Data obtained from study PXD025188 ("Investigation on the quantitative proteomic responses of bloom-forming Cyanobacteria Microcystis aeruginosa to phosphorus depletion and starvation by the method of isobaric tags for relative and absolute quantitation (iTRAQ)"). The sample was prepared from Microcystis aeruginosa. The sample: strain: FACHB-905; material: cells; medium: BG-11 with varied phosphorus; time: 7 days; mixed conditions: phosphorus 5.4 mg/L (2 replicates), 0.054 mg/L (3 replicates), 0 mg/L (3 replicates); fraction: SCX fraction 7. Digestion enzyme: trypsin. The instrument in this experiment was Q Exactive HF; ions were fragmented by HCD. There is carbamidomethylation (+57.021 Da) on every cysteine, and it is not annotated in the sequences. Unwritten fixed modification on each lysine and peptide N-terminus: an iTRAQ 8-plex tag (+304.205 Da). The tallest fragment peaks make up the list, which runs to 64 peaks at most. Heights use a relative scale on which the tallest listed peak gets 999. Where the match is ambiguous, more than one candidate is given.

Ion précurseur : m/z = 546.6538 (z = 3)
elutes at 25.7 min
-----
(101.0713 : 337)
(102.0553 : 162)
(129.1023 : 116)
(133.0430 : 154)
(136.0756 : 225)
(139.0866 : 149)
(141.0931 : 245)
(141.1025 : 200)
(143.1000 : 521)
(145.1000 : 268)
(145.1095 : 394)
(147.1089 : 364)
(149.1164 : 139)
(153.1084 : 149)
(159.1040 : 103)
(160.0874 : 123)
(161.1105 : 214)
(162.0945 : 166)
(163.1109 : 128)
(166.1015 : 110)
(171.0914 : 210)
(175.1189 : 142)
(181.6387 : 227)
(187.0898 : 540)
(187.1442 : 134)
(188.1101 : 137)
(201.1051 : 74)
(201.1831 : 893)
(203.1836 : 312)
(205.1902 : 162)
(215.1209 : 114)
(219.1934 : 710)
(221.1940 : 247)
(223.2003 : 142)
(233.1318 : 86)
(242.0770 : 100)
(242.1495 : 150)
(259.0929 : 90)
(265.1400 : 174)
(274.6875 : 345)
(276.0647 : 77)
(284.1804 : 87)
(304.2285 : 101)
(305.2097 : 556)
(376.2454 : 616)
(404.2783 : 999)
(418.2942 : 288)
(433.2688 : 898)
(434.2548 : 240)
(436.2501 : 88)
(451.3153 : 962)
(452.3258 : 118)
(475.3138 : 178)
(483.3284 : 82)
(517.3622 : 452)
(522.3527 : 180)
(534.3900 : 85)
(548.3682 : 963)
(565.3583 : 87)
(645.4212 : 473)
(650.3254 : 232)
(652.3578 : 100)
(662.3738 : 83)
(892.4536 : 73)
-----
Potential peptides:
  VLQIGCDPK - 0.95
Calculated mass: 1636.9432 Da | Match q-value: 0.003 | From protein: Light-independent protochlorophyllide reductase iron-sulfur ATP-binding protein (chlL, B0JVB1) | Residues: 33-41
Fragment assignments:
-----
(101.0713 : 337) immonium Q
(102.0553 : 162) unknown
(129.1023 : 116) unknown
(133.0430 : 154) immonium C(cam)
(136.0756 : 225) unknown
(139.0866 : 149) unknown
(141.0931 : 245) unknown
(141.1025 : 200) unknown
(143.1000 : 521) unknown
(145.1000 : 268) unknown
(145.1095 : 394) unknown
(147.1089 : 364) unknown
(149.1164 : 139) unknown
(153.1084 : 149) unknown
(159.1040 : 103) unknown
(160.0874 : 123) unknown
(161.1105 : 214) unknown
(162.0945 : 166) unknown
(163.1109 : 128) unknown
(166.1015 : 110) unknown
(171.0914 : 210) unknown
(175.1189 : 142) unknown
(181.6387 : 227) unknown
(187.0898 : 540) unknown
(187.1442 : 134) unknown
(188.1101 : 137) unknown
(201.1051 : 74) unknown
(201.1831 : 893) unknown
(203.1836 : 312) unknown
(205.1902 : 162) unknown
(215.1209 : 114) unknown
(219.1934 : 710) unknown
(221.1940 : 247) unknown
(223.2003 : 142) unknown
(233.1318 : 86) unknown
(242.0770 : 100) unknown
(242.1495 : 150) unknown
(259.0929 : 90) unknown
(265.1400 : 174) unknown
(274.6875 : 345) y_2++
(276.0647 : 77) unknown
(284.1804 : 87) unknown
(304.2285 : 101) unknown
(305.2097 : 556) whole tag
(376.2454 : 616) unknown
(404.2783 : 999) b_1
(418.2942 : 288) unknown
(433.2688 : 898) unknown
(434.2548 : 240) unknown
(436.2501 : 88) unknown
(451.3153 : 962) y_1
(452.3258 : 118) unknown
(475.3138 : 178) unknown
(483.3284 : 82) unknown
(517.3622 : 452) b_2
(522.3527 : 180) unknown
(534.3900 : 85) unknown
(548.3682 : 963) y_2
(565.3583 : 87) unknown
(645.4212 : 473) b_3
(650.3254 : 232) unknown
(652.3578 : 100) unknown
(662.3738 : 83) unknown
(892.4536 : 73) unknown
-----